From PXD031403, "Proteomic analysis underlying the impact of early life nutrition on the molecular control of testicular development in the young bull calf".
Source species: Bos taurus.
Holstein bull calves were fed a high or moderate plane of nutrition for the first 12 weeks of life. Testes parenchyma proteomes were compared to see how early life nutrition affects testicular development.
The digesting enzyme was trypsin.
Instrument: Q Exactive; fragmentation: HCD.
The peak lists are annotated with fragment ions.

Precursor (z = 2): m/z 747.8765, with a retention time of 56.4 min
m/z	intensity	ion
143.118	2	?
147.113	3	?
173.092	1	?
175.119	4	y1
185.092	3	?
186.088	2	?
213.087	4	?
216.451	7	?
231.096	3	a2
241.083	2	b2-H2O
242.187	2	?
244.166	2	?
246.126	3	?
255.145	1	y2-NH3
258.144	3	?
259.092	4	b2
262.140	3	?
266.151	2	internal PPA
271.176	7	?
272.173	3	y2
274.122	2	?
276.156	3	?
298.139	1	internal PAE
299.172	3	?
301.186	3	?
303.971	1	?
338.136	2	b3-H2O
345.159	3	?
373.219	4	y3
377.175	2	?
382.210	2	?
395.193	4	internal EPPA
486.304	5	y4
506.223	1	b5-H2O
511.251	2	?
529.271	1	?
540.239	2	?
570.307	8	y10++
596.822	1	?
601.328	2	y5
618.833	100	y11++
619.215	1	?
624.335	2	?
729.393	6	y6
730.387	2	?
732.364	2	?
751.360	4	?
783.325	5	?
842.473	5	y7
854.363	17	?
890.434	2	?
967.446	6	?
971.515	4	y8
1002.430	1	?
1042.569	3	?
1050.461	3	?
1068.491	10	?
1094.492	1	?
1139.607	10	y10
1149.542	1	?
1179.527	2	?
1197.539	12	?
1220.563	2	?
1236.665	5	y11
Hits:
* EEPPAEIQDITPR: very high
Elemental formula: C64H103N17O24
Theoretical neutral mass: 1493.7362 Da
Precursor mass error: +1.5 ppm
Explained intensity: 55%
Bond coverage: 10 of 12
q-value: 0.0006
Neutral mass: 1493.738 Da
Peptide ends: one end was not made by the enzyme
Stretches of unproven order: P4-A5